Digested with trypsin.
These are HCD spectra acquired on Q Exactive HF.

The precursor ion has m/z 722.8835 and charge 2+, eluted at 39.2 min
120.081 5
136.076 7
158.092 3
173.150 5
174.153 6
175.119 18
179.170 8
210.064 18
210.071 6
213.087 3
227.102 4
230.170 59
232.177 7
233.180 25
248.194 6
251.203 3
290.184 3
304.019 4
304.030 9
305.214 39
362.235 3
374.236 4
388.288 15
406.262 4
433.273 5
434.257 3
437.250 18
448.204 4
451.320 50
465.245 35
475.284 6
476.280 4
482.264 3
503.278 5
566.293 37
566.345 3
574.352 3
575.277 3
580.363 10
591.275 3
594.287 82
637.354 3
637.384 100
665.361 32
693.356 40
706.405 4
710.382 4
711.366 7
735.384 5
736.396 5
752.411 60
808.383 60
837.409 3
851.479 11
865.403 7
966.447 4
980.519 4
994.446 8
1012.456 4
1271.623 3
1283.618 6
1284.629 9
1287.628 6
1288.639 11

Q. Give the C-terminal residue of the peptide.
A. Lysine (K).

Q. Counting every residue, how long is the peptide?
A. Its length is 7 residues.

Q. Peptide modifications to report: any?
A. Yes. Modification entry: a TMTpro tag on the N-terminus, carbamidomethylation on C1, deamidation on N4 and a TMTpro tag on K7.

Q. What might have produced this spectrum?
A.
1. (+304.21)-C(+57.02)EVN(+0.98)GEK(+304.21), probability 0.99

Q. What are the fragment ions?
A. 451.32 = y1 +K(+304.21), 580.36 = y2 +E, 637.38 = y3 +G, 752.41 = y4 +N(+0.98), 851.48 = y5 +V, 980.52 = y6 +E, 465.25 = b1 +(+304.21)-C(+57.02), 594.29 = b2 +E, 693.36 = b3 +V, 808.38 = b4 +N(+0.98), 865.40 = b5 +G, 994.45 = b6 +E, 735.38 = y4-17, 437.25 = a1, 566.29 = a2, 665.36 = a3, 837.41 = a5, 966.45 = a6, 305.21 = intact tag